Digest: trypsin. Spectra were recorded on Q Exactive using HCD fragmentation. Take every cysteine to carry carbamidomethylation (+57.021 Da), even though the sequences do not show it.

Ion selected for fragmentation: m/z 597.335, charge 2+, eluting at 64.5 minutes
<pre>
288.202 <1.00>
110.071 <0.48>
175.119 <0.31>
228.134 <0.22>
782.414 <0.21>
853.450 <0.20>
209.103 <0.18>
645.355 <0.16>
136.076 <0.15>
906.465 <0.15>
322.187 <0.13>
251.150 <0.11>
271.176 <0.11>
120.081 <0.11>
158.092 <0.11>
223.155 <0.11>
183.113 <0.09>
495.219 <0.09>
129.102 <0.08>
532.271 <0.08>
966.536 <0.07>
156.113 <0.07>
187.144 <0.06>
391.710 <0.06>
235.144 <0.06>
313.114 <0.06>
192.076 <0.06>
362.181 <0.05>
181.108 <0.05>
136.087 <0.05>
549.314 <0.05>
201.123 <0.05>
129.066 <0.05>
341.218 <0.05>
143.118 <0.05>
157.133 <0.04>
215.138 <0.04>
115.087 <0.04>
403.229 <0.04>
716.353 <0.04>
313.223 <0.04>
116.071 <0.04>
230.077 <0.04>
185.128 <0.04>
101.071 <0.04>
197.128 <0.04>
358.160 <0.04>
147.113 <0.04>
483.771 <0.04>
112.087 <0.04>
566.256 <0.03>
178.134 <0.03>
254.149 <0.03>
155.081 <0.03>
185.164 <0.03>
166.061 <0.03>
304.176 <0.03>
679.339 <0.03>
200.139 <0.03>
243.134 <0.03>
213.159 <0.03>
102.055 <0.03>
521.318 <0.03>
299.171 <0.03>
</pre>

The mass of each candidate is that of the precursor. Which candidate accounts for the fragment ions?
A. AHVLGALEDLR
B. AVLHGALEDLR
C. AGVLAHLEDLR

C
Counting the matched b and y ions gives 8 for A, 7 for B and 15 for C.

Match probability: 99%
What each peak is:
101.071  a(2)
102.055  Imm-E
110.071  Imm-H
112.087  Imm-R-NH3
129.066  b(2)
157.133  int LA-CO
158.092  y(1)-NH3
175.119  y(1)
181.108  int AH-CO
185.128  int LA
185.164  int VL-CO
200.139  a(3)
209.103  int AH
213.159  int VL
215.138  int LE-CO
223.155  int HL-CO
228.134  b(3)
243.134  int LE
251.150  int HL
271.176  y(2)-NH3
288.202  y(2)
313.223  a(4)
322.187  int LAH
341.218  b(4)
358.160  int LED
391.710  y(6)^2
403.229  y(3)
483.771  y(8)^2
495.219  int HLED
521.318  a(6)
532.271  y(4)
549.314  b(6)
645.355  y(5)
782.414  y(6)
853.450  y(7)
906.465  b(9)
966.536  y(8)